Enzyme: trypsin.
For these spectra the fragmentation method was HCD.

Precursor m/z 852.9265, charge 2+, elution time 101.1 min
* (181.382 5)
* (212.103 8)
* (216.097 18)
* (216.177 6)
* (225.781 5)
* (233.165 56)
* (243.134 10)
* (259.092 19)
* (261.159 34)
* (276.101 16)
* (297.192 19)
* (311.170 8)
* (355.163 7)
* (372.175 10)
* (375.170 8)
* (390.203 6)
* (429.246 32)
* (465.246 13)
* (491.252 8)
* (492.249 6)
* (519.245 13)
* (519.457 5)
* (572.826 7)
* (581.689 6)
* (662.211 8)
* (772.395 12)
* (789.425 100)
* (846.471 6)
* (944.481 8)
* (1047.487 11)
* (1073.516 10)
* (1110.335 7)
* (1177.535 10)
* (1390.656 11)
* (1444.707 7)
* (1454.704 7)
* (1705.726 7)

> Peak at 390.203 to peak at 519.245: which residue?
A gap of 129.042 fits glutamate (E), residue mass 129.043.

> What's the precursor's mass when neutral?
1703.838 Da, where the mass equals 2 times (m/z − 1.00728).

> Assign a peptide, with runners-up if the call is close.
FIEEIETAASANPAKN, almost certain, 99%

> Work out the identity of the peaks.
233.165 = a2; 261.159 = b2; 297.192 = int PAK; 372.175 = int IEE; 390.203 = b3; 429.246 = y4; 491.252 = a4; 519.245 = b4; 772.395 = y8; 944.481 = y10; 1073.516 = y11; 1444.707 = b14

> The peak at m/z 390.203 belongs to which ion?
The ion b3 gives the peak at m/z 390.203; it corresponds to the first 3 residues (FIE), charge 1+.

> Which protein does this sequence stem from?
Phosphoglucomutase/phosphomannomutase family protein (CT0260, Q8KFR2), residues 461 to 476.